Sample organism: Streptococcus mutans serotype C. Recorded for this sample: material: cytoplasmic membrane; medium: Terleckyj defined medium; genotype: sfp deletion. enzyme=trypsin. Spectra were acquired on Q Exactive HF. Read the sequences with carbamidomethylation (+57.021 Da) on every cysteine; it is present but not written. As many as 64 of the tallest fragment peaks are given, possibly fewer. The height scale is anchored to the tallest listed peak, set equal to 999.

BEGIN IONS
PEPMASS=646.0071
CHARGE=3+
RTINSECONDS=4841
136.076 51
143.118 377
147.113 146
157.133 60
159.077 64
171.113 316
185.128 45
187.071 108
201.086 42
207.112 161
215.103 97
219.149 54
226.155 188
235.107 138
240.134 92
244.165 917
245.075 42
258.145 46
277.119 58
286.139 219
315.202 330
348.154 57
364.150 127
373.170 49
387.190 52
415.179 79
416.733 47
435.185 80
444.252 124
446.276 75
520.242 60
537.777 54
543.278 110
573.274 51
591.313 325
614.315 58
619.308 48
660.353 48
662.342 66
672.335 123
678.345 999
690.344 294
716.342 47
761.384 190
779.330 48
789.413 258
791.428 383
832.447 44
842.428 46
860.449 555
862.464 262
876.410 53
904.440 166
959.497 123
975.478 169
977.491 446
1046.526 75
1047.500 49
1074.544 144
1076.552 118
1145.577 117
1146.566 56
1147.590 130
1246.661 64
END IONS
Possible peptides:
* VADEKFVAVDALSFEAPK, 0.99
Monoisotopic mass: 1934.9989 Da
Precursor mass error: +0.3 ppm
Matched intensity: 82%
Backbone bonds with an ion: 15 of 17
Protein: Large ribosomal subunit protein uL4 (rplD, A0AAX1K1J5)
Position in protein: 118-135
Annotated peaks: 147.11: y1+ | 244.17: y2+ | 315.20: y3+ | 591.31: y5+ | 678.35: y6+ | 791.43: y7+ | 862.46: y8+ | 977.49: y9+ | 1076.55: y10+ | 1147.59: y11+ | 1246.66: y12+ | 171.11: b2+ | 286.14: b3+ | 415.18: b4+ | 543.28: b5+ | 690.34: b6+ | 789.41: b7+ | 860.45: b8+ | 1074.54: b10+ | 537.78: b10++ | 1145.58: b11+ | 226.16: y2-H2O+ | 672.34: b6-H2O+ | 143.12: a2+ | 258.15: a3+ | 157.13: internal AL-CO | 159.08: internal AD-CO | 185.13: internal AL | 187.07: internal AD | 201.09: internal EA | 207.11: internal SF-CO | 215.10: internal VD | 235.11: internal SF | 245.08: internal DE | 277.12: internal FE | 348.15: internal FEA | 364.15: internal SFE | 373.17: internal DEK | 435.19: internal SFEA | 446.28: internal KFVA | 520.24: internal DEKF